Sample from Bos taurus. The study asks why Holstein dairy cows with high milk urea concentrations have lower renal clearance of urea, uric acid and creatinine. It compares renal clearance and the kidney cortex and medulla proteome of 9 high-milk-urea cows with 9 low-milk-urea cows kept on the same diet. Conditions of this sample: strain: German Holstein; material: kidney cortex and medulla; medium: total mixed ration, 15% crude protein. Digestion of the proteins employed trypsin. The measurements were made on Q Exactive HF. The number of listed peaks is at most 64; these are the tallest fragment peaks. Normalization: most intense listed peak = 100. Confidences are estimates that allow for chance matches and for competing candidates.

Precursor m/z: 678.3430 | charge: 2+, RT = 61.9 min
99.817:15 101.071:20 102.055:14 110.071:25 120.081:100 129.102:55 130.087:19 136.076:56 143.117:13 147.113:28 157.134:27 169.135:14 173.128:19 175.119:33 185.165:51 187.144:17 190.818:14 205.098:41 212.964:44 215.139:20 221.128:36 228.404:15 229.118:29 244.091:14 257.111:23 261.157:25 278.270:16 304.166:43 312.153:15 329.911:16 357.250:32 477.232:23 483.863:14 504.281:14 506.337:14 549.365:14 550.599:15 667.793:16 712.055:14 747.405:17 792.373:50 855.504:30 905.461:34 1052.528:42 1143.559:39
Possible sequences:
1. FGVFLSEVSENK (0.99)
Modifications: none; Formula: C62H94N14O20; Mass error: -4.0 ppm; Matched intensity: 39%; Cleavages seen: 7 of 11; Protein match: Volume-regulated anion channel subunit LRRC8D (LRRC8D, A4IFE5); Position in protein: 434-445; Protein's organism: Bos taurus; Measured neutral mass: 1354.671 Da
Peak annotations:
99.817 15 none
101.071 20 none
102.055 14 E immonium
110.071 25 none
120.081 100 F immonium
129.102 55 y1-H2O
130.087 19 y1-NH3
136.076 56 none
143.117 13 none
147.113 28 y1
157.134 27 none
169.135 14 none
173.128 19 none
175.119 33 none
185.165 51 none
187.144 17 none
190.818 14 none
205.098 41 b2
212.964 44 none
215.139 20 none
221.128 36 none
228.404 15 none
229.118 29 none
244.091 14 none
257.111 23 none
261.157 25 y2
278.270 16 none
304.166 43 b3
312.153 15 none
329.911 16 none
357.250 32 none
477.232 23 y4
483.863 14 none
504.281 14 none
506.337 14 none
549.365 14 none
550.599 15 none
667.793 16 none
712.055 14 none
747.405 17 none
792.373 50 y7
855.504 30 none
905.461 34 y8
1052.528 42 y9
1143.559 39 none